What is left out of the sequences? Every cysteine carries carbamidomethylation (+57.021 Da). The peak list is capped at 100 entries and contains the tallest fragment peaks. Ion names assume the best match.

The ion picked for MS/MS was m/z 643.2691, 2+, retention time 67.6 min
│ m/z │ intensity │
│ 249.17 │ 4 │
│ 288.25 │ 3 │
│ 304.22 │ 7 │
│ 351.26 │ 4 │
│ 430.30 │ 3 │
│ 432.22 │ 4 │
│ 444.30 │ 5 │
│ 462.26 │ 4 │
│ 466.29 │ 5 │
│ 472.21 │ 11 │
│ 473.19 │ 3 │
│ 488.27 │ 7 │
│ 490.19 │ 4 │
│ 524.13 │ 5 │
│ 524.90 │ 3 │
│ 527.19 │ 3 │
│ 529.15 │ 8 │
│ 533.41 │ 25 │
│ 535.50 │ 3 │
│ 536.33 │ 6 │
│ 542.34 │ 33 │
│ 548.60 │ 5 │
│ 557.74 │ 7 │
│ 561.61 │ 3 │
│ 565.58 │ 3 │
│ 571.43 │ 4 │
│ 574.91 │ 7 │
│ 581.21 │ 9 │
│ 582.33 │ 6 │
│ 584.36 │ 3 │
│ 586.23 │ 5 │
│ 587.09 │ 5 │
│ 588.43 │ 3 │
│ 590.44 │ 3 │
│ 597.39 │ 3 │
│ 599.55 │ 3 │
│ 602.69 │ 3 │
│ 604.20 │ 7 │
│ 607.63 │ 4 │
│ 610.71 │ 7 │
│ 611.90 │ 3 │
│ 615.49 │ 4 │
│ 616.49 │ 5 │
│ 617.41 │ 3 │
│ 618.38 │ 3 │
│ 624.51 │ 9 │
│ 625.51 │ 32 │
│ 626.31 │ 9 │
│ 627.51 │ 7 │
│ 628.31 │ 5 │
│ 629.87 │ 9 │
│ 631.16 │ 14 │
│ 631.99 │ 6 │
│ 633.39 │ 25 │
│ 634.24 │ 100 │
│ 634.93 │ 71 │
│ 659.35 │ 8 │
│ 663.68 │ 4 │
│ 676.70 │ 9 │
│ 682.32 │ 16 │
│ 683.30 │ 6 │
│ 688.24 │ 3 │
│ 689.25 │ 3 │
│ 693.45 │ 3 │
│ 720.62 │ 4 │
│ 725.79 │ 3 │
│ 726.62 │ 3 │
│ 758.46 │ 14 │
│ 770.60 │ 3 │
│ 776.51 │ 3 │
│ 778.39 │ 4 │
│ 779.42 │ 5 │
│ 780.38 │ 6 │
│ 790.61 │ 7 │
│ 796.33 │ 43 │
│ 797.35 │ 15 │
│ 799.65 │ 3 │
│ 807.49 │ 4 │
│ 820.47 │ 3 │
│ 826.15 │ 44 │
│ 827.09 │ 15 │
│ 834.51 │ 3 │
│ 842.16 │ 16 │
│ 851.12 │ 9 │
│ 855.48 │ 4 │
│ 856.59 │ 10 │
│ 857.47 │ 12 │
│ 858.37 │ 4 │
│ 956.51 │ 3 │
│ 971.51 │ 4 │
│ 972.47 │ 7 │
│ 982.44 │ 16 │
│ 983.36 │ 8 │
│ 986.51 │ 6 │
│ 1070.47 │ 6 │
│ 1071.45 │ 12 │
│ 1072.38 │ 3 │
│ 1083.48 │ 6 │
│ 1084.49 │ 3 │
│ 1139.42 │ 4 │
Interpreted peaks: 351.26 = y(3), 466.29 = y(4), 581.21 = y(5), 682.32 = y(6), 796.33 = y(7), 982.44 = y(8), 1083.48 = y(9), 542.34 = y(9)++, 304.22 = b(3), 490.19 = b(4), 604.20 = b(5), 1139.42 = b(10), 778.39 = y(7)-H2O, 533.41 = y(9)-H2O++, 472.21 = b(4)-H2O, 586.23 = b(5)-H2O, 688.24 = b(6)-NH3, 462.26 = a(4), 634.24 = precursor-H2O++, 473.19 = b(4)-H2O M+1, 683.30 = y(6) M+1, 797.35 = y(7) M+1, 983.36 = y(8) M+1, 1084.49 = y(9) M+1
Peptide: SDTWNTDDGFK - 99%
Mods: none
Elemental formula: C55H76N14O22
Theoretical neutral mass: 1284.5259 Da
Mass error: -1.7 ppm
Intensity explained: 38%
Backbone bonds with an ion: 8 of 10
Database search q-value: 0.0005
Neutral mass: 1284.524 Da

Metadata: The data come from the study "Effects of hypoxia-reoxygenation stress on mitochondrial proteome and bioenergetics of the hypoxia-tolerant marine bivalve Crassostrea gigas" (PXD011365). The analysed material came from Magallana gigas. The sample: material: gill mitochondria; extract: phosphoprotein-enriched mitochondrial proteins. Digest: trypsin. Method used for fragmentation: CID. Fragment masses are of low resolution, good to about 0.5 m/z.